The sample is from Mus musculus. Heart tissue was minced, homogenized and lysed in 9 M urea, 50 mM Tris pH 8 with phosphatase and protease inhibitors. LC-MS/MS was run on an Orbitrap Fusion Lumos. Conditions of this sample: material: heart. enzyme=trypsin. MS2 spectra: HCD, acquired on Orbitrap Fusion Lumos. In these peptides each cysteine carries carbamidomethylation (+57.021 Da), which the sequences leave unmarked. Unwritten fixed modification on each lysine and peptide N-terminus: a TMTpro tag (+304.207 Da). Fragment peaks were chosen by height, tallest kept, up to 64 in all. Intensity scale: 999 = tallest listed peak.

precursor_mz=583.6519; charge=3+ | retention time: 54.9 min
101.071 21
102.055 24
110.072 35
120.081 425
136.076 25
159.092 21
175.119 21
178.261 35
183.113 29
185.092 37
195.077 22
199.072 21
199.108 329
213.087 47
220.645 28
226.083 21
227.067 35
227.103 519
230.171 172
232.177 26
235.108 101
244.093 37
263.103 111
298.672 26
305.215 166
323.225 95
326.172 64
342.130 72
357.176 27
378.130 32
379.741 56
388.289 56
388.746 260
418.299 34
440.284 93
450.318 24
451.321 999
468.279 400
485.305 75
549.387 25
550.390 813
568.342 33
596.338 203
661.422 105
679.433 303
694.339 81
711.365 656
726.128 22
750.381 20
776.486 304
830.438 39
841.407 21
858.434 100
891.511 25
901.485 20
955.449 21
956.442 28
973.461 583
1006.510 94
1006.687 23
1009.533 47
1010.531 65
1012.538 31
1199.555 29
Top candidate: YQDFDPEVK - near certain
Formula: C68[13C]14H123N13[15N]4O24; Precursor mass error: +3.5 ppm; Intensity explained: 86%; Backbone bonds with an ion: 8 of 8; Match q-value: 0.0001; Taxon: Mus musculus; Measured neutral mass: 1747.934 Da; Order not fixed by the main ion series: none
Peaks accounted for: 101.071 is imm Q | 102.055 is imm E | 120.081 is imm F | 136.076 is imm Y | 185.092 is internal DP-CO | 199.108 is internal PE-CO | 213.087 is internal DP | 227.103 is internal PE | 235.108 is internal DF-CO | 244.093 is internal QD | 263.103 is internal DF | 305.215 is intact tag | 326.172 is internal PEV | 342.130 is internal DPE | 378.130 is internal DFD | 379.741 is y4-H2O++ | 388.746 is y4++ | 440.284 is a1 | 451.321 is y1 | 468.279 is b1 | 550.390 is y2 | 568.342 is a2 | 596.338 is b2 | 661.422 is y3-H2O | 679.433 is y3 | 694.339 is b3-NH3 | 711.365 is b3 | 776.486 is y4 | 830.438 is a4 | 841.407 is b4-NH3 | 858.434 is b4 | 891.511 is y5 | 955.449 is b5-H2O | 956.442 is b5-NH3 | 973.461 is b5 | 1199.555 is b7